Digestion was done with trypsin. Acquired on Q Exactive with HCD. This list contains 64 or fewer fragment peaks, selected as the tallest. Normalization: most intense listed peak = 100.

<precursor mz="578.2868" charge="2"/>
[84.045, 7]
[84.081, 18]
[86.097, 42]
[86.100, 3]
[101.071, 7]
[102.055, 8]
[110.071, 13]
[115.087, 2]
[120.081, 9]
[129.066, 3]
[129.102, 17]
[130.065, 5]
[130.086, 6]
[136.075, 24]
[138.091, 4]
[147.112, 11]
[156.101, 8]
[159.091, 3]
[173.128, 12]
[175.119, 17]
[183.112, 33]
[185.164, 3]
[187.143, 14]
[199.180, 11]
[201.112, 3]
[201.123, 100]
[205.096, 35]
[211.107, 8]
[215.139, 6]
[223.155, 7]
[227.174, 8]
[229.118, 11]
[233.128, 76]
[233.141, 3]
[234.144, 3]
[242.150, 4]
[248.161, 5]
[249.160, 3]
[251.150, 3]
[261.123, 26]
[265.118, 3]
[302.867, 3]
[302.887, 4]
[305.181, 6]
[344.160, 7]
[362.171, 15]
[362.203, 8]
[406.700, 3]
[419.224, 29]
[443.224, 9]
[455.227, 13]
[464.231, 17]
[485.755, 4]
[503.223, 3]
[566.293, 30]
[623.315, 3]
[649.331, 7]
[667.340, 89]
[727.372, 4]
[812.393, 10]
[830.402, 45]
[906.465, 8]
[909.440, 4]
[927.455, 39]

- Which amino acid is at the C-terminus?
  The residue is lysine (K).

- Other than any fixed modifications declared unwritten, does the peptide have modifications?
  None to report.

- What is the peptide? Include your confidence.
  1. EVPYTFGGGTK [confident]

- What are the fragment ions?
  147.112 -> y1; 248.161 -> y2; 305.181 -> y3; 362.203 -> y4; 419.224 -> y5; 566.293 -> y6; 667.340 -> y7; 830.402 -> y8; 927.455 -> y9; 464.231 -> y9(2+); 229.118 -> b2; 129.102 -> y1-H2O; 130.086 -> y1-NH3; 201.112 -> y5-H2O(2+); 649.331 -> y7-H2O; 812.393 -> y8-H2O; 406.700 -> y8-H2O(2+); 909.440 -> y9-H2O; 455.227 -> y9-H2O(2+); 211.107 -> b2-H2O; 102.055 -> a1; 201.123 -> a2; 205.096 -> internal FG; 233.128 -> internal PY-CO; 261.123 -> internal PY; 265.118 -> internal YT; 344.160 -> internal PYT-H2O; 362.171 -> internal PYT; 84.045 -> E-H2O immonium; 84.081 -> K-NH3 immonium; 120.081 -> F immonium; 136.075 -> Y immonium

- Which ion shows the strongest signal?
  At m/z 201.123 the ion is a2, which denotes the first 2 residues (EV), charge 1+, minus CO.

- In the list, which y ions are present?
  y1, y2, y3, y4, y5, y6, y7, y8 and y9.

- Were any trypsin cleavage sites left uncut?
  Missed sites: 0.